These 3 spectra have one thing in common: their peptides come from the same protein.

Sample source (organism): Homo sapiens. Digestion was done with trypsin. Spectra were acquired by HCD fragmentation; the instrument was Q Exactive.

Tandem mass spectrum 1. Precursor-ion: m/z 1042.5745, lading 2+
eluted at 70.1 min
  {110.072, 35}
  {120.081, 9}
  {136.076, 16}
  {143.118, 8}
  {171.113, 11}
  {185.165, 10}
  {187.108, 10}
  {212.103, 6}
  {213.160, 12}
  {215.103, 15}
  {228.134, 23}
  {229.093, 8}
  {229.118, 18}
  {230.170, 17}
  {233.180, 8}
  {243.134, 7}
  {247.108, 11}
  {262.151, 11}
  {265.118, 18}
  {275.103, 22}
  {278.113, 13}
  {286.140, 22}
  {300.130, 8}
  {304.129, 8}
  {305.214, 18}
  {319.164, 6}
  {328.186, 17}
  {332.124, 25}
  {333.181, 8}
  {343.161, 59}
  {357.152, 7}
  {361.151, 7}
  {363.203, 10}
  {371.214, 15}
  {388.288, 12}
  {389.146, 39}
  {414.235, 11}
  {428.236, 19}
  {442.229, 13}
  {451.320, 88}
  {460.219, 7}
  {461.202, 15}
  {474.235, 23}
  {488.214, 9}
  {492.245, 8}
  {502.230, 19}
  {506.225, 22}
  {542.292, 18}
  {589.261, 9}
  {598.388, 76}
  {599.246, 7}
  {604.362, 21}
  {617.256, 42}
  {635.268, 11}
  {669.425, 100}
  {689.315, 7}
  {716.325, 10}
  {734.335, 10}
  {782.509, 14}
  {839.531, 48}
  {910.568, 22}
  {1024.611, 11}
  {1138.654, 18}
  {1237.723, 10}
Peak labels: 669.425 = y3, 451.320 = y1, 598.388 = y2, 343.161 = int GGLD, 839.531 = y5, 617.256 = b6-18, 389.146 = b4-18, 332.124 = b3-18, 228.134 = int GGL, 286.140 = int GLD, 910.568 = y6, 275.103 = b2-18, 502.230 = b5-18, 305.214 = tag ion, 265.118 = a2, 1138.654 = y8, 229.118 = int LD, 328.186 = int LDV, 136.076 = immonium Y, 215.103 = int DV, 782.509 = y4, 278.113 = int YGG, 213.160 = int VL, 171.113 = int GL, 1024.611 = y7, 635.268 = b6, 734.335 = b7, 187.108 = int DV-28, 185.165 = int VL-28, 716.325 = b7-18, 1237.723 = y9, 120.081 = immonium F, 300.130 = int NNA, 143.118 = int GL-28, 229.093 = int NN, 357.152 = int NNAG
Assignment: EYGGLDVLVNNAGIAFK(+304.21), 99%

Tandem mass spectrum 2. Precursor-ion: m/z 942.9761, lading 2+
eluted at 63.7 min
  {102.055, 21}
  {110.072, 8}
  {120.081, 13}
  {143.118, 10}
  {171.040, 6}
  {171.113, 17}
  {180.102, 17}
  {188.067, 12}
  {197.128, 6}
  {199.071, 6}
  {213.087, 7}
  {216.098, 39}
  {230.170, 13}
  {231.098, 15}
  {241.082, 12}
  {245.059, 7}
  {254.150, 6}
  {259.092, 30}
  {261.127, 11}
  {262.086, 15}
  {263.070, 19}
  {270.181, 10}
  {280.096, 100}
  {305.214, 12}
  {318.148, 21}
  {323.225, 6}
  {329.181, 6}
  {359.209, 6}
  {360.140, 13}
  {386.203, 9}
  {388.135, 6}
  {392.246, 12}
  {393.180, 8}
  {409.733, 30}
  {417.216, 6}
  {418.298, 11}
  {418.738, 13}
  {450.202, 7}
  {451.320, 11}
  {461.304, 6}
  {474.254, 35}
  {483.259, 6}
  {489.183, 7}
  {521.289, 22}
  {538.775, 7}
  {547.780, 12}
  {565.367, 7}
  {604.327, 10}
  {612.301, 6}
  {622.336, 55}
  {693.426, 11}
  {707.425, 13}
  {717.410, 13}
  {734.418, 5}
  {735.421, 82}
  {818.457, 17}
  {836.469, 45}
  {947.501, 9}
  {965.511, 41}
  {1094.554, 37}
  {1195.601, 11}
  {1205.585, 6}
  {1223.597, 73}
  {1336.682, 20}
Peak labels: 280.096 = y2, 735.421 = b4, 1223.597 = b8, 622.336 = b3, 836.469 = b5, 965.511 = b6, 216.098 = y2-64, 1094.554 = b7, 259.092 = int EE, 521.289 = b2, 318.148 = int GLM(+15.99), 102.055 = immonium E, 1336.682 = b9, 263.070 = y2-17, 818.457 = b5-18, 171.113 = int GL, 262.086 = y2-18, 231.098 = int ET, 360.140 = int TEE, 707.425 = a4, 717.410 = b4-18, 241.082 = int EE-18, 305.214 = tag ion, 392.246 = b1, 1195.601 = a8, 261.127 = int LM(+15.99), 270.181 = int LVG, 604.327 = b3-18, 143.118 = int GL-28, 386.203 = y4-64, 947.501 = b6-18, 393.180 = y3, 450.202 = y4, 213.087 = int ET-18, 489.183 = int TEEE, 1205.585 = b8-18, 388.135 = int EEE, 329.181 = y3-64, 417.216 = int VGLM(+15.99)
Assignment: (+304.21)-SETITEEELVGLM(+15.99)N, 99%

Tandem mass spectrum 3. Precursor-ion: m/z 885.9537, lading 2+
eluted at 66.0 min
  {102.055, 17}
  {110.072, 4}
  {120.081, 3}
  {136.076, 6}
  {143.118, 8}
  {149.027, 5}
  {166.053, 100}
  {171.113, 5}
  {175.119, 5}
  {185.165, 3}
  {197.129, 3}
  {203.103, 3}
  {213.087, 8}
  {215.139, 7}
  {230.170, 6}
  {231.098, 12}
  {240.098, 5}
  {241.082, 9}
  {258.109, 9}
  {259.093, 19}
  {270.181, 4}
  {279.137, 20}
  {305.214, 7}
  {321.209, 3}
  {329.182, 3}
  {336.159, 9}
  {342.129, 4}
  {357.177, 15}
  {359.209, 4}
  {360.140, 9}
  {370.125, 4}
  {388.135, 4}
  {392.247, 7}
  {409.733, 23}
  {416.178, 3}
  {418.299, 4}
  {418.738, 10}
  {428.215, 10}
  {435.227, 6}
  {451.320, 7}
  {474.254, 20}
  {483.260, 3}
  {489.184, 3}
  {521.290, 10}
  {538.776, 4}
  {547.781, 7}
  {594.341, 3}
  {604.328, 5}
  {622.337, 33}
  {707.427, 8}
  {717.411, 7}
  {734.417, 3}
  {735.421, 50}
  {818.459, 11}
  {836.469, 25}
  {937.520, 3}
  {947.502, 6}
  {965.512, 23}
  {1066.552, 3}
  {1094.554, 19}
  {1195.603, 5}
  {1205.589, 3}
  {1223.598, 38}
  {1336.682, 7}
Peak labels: 166.053 = y1, 735.421 = b4, 1223.598 = b8, 622.337 = b3, 836.469 = b5, 965.512 = b6, 279.137 = y2, 259.093 = int EE, 1094.554 = b7, 102.055 = immonium E, 231.098 = int ET, 818.459 = b5-18, 521.290 = b2, 360.140 = int TEE, 241.082 = int EE-18, 336.159 = y3, 143.118 = int GL-28, 707.427 = a4, 213.087 = int ET-18, 215.139 = y2-64, 717.411 = b4-18, 392.247 = b1, 1336.682 = b9, 305.214 = tag ion, 947.502 = b6-18, 435.227 = y4, 604.328 = b3-18, 1195.603 = a8, 171.113 = int GL, 370.125 = int EEE-18, 342.129 = int TEE-18, 270.181 = int LVG, 388.135 = int EEE, 489.184 = int TEEE, 1205.589 = b8-18, 937.520 = a6, 203.103 = int ET-28, 1066.552 = a7, 594.341 = a3
Assignment: (+304.21)-SETITEEELVGLM(+15.99), 99%

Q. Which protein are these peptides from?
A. Carbonyl reductase [NADPH] 1 (CBR1, P16152).

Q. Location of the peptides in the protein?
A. EYGGLDVLVNNAGIAFK (80-96), SETITEEELVGLM (160-172), SETITEEELVGLMN (160-173).

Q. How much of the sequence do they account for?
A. Sequence coverage is 11% (31 of 277 residues).